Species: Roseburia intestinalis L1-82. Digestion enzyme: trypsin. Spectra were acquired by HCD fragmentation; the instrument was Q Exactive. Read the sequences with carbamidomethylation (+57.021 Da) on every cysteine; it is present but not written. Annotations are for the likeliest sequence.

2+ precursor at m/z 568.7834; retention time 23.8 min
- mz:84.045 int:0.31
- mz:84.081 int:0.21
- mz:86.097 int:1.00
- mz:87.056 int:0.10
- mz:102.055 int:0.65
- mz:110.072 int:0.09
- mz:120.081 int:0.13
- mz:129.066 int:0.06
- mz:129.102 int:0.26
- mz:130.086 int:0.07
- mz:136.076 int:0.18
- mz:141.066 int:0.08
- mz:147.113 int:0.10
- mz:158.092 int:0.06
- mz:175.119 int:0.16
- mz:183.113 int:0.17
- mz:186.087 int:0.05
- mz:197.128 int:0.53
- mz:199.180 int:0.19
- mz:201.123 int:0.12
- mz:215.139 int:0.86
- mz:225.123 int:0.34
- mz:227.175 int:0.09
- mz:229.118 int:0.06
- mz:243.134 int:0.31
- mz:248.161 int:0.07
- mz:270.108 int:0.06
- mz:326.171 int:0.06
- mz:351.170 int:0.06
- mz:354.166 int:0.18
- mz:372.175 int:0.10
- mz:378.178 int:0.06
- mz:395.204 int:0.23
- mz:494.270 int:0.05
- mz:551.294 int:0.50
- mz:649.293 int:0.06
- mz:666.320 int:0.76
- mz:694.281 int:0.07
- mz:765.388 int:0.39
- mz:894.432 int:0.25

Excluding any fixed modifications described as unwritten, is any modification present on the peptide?
Yes; deamidation on N5.

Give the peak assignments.
y1	175.119
y3	395.204
y4	494.270
y5	551.294
y6	666.320
y7	765.388
y8	894.432
b2	243.134
b3	372.175
y1-NH3	158.092
y3-NH3	378.178
y6-NH3	649.293
b2-H2O	225.123
b3-H2O	354.166
a1	102.055
a2	215.139
int EV-CO	201.123
int EV	229.118
immonium E-H2O	84.045
immonium L/I	86.097
immonium Y	136.076

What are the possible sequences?
ELEVN[+0.9840]GVGYR
Confidence: 99%

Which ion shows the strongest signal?
Peak m/z 86.097 -> immonium L/I: the immonium ion of leucine or isoleucine.

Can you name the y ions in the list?
y1, y3, y4, y5, y6, y7 and y8.

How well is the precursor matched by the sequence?
Calc. m/z 568.7828, error +1.1 ppm.